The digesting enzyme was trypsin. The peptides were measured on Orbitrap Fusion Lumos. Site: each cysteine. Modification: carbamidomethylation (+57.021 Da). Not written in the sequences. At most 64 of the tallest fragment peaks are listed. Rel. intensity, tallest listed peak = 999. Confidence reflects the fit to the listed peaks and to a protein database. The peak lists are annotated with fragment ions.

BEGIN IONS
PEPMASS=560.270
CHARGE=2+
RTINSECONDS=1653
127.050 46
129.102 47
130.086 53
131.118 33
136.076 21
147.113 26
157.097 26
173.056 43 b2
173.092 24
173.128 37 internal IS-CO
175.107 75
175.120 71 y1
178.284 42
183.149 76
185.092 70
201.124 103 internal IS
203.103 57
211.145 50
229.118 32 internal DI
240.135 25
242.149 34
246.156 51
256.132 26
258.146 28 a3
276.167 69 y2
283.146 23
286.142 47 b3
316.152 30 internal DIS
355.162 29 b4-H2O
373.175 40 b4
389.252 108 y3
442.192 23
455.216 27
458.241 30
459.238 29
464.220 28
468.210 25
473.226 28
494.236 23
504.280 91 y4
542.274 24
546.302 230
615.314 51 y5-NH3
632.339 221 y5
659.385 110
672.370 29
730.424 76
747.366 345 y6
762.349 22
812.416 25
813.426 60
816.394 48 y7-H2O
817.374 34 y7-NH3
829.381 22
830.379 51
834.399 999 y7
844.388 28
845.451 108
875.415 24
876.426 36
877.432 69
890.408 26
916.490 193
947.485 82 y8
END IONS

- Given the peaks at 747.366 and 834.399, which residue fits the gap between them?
  That is a gap of 87.033, so it matches serine (S) (residue mass 87.032).

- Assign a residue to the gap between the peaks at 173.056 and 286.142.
  The peaks are 113.086 apart, matching leucine or isoleucine (L/I) with residue mass 113.084.

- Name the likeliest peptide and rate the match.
  GDISDQDITR, firm, 99%

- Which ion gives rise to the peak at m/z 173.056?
  m/z 173.056, ion b2, the first 2 residues (GD), charge 1+.